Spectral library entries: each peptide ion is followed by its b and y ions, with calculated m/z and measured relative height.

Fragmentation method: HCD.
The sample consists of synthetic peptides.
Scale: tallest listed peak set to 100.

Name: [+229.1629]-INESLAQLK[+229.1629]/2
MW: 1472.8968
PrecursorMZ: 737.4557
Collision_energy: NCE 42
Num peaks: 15
343.254 57 b1
376.276 100 y1
457.297 32 b2
489.360 48 y2
586.340 48 b3
617.418 26 y3
673.372 67 b4
688.456 33 y4
786.456 52 b5
801.540 8 y5
857.493 42 b6
888.572 14 y6
985.552 30 b7
1098.636 6 b8
1131.657 11 y8

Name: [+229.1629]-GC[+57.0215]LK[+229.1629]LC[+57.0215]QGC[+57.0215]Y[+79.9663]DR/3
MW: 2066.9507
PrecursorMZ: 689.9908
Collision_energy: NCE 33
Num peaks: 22
175.119 100 y1
287.192 8 b1
290.146 2 y2
447.222 9 b2
459.286 42 b4(2+)
515.828 35 b5(2+)
533.176 3 y3
560.306 5 b3
595.843 32 b6(2+)
659.872 40 b7(2+)
688.383 18 b8(2+)
693.206 3 y4
750.228 15 y5
754.833 4 y9(2+)
768.398 12 b9(2+)
811.375 3 y10(2+)
889.913 4 b10(2+)
891.390 1 y11(2+)
947.427 39 b11(2+)
1030.648 1 b5
1038.317 3 y7
1151.401 3 y8

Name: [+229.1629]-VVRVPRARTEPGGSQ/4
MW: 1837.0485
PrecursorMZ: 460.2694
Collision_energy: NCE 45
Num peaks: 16
147.076 100 y1
234.108 18 y2
292.708 89 b3(2+)
312.882 7 b6(3+)
329.239 82 b1
388.594 7 b8(3+)
422.277 7 b9(3+)
428.307 46 b2
465.291 11 b10(3+)
468.819 7 b6(2+)
497.642 14 b11(3+)
504.337 14 b7(2+)
516.649 21 b12(3+)
535.656 14 b13(3+)
564.667 4 b14(3+)
584.408 4 b3

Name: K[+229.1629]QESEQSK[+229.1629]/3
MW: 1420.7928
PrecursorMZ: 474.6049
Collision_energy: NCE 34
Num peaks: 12
232.158 7 y2(2+)
243.666 14 b2(2+)
308.187 12 b3(2+)
376.276 39 y1
463.308 100 y2
486.324 66 b2
591.366 61 y3
615.366 46 b3
702.398 33 b4
720.409 22 y4
807.441 8 y5
831.441 18 b5

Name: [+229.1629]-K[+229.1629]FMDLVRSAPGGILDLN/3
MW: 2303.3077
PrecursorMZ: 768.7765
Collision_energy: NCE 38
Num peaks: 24
133.061 57 y1
246.145 23 y2
294.218 5 b1(2+)
361.172 2 y3
367.752 5 b2(2+)
433.272 7 b3(2+)
490.786 45 b4(2+)
547.328 8 b5(2+)
587.428 12 b1
596.862 7 b6(2+)
674.912 8 b7(2+)
718.428 7 b8(2+)
734.497 3 b2
753.947 17 b9(2+)
830.984 7 b11(2+)
859.495 100 b12(2+)
865.537 2 b3
916.037 53 b13(2+)
972.579 12 b14(2+)
980.564 17 b4
1030.092 97 b15(2+)
1093.648 2 b5
1192.716 3 b6
1324.758 2 y13

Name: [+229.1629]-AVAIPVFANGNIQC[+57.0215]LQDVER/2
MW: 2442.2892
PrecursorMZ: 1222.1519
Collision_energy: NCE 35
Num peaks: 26
175.119 6 y1
301.207 20 b1
304.162 1 y2
400.276 30 b2
403.230 14 y3
471.313 100 b3
518.257 3 y4
584.397 56 b4
646.315 2 y5
681.450 1 b5
759.400 2 y6
780.518 5 b6
919.430 3 y7
927.586 2 b7
998.624 2 b8
1047.489 4 y8
1160.573 2 y9
1274.616 2 y10
1283.731 1 b11
1331.637 5 y11
1445.680 5 y12
1516.717 6 y13
1663.786 6 y14
1762.854 2 y15
1859.907 47 y16
1972.991 3 y17

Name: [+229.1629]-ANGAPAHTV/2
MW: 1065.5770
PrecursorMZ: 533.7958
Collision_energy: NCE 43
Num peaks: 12
110.071 100 immonium H
219.134 4 y2
301.207 6 b1
356.193 3 y3
415.250 6 b2
424.732 3 b7(2+)
472.272 24 b3
475.256 4 b8(2+)
524.283 1 y5
543.309 70 b4
640.362 15 b5
711.399 44 b6

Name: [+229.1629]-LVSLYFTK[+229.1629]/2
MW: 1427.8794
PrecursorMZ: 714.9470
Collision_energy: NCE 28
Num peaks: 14
343.254 100 b1
376.276 43 y1
442.323 72 b2
477.323 42 y2
529.355 48 b3
624.392 57 y3
642.439 52 b4
787.455 65 y4
805.502 45 b5
900.539 26 y5
952.570 25 b6
987.571 79 y6
1053.618 14 b7
1086.640 63 y7

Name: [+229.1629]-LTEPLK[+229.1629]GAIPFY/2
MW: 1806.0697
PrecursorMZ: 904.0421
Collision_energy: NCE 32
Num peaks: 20
329.150 4 y2
343.254 6 b1
426.202 15 y3
444.302 3 b2
539.286 2 y4
570.873 7 b6(2+)
573.345 10 b3
599.384 6 b7(2+)
634.903 65 b8(2+)
691.445 100 b9(2+)
739.971 2 b10(2+)
783.481 2 b5
813.505 9 b11(2+)
1024.603 1 y7
1140.739 1 b6
1197.761 2 b7
1234.740 4 y9
1268.798 7 b8
1381.882 9 b9
1464.830 2 y11

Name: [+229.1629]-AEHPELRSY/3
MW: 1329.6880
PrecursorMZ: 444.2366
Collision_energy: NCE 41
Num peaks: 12
182.081 3 y1
269.113 4 y2
284.158 3 b3(2+)
301.207 44 b1
382.701 2 y6(2+)
397.206 3 b5(2+)
425.214 5 y3
430.250 100 b2
538.298 38 y4
567.309 16 b3
667.341 38 y5
764.394 22 y6

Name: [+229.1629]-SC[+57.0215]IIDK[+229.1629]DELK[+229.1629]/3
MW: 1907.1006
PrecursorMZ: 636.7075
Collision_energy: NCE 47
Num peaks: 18
317.202 58 b1
376.276 85 y1
477.233 100 b2
489.360 36 y2
545.847 23 y5(2+)
590.317 55 b3
603.361 4 y6(2+)
618.402 36 y3
645.860 18 b7(2+)
659.903 3 y7(2+)
703.401 22 b4
710.381 5 b8(2+)
733.429 18 y4
796.460 3 y9(2+)
818.428 46 b5
1090.687 2 y5
1205.714 2 y6
1318.798 2 y7

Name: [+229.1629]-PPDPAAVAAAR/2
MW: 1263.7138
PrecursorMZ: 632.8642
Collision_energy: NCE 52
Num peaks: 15
175.119 100 y1
246.156 13 y2
317.193 10 y3
327.223 7 b1
388.230 13 y4
487.299 6 y5
539.303 99 b3
558.336 5 y6
629.373 3 y7
636.355 4 b4
707.393 18 b5
726.426 66 y8
778.430 16 b6
877.498 2 b7
938.505 1 y10

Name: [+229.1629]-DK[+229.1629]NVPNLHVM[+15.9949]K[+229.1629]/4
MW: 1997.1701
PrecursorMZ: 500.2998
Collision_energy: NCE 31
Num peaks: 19
311.693 14 y3(2+)
345.197 2 b1
351.731 2 b2(2+)
376.276 18 y1
380.223 16 y4(2+)
408.753 4 b3(2+)
436.765 4 y5(2+)
458.287 22 b4(2+)
459.607 53 b8(3+)
492.629 22 b9(3+)
523.311 27 y2
541.641 6 b10(3+)
542.313 4 y7(2+)
552.001 2 y10(3+)
563.835 75 b6(2+)
620.377 100 b7(2+)
622.380 24 y3
688.906 14 b8(2+)
759.438 4 y4